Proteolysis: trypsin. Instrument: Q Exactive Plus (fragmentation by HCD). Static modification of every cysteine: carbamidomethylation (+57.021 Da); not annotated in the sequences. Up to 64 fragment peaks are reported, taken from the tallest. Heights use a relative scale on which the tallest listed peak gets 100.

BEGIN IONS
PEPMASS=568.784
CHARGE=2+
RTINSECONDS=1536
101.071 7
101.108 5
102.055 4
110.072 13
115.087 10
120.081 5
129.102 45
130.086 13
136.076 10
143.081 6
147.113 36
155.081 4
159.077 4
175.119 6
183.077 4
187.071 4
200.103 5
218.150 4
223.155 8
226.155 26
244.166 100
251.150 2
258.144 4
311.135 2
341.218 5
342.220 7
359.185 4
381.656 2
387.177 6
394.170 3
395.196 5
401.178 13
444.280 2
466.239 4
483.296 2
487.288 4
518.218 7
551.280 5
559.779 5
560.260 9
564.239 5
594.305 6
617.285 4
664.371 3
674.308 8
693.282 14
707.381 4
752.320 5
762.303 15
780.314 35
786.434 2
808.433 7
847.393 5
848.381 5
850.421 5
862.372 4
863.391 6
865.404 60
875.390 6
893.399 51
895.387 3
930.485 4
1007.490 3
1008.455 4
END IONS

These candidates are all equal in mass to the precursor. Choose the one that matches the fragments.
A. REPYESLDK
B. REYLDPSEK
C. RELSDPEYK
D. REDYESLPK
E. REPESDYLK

(D)
The matched b and y ions number 1 for A, 1 for B, 1 for C, 8 for D and 1 for E.

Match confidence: 99%
Fragment assignments: 101.108 = imm. K, 102.055 = imm. E, 129.102 = y1-H2O, 130.086 = y1-NH3, 136.076 = imm. Y, 147.113 = y1, 226.155 = y2-H2O, 244.166 = y2, 381.656 = b6-H2O++, 401.178 = b3, 444.280 = y4, 559.779 = parent-H2O++, 564.239 = b4, 693.282 = b5, 752.320 = a6, 762.303 = b6-H2O, 780.314 = b6, 865.404 = a7, 875.390 = b7-H2O, 893.399 = b7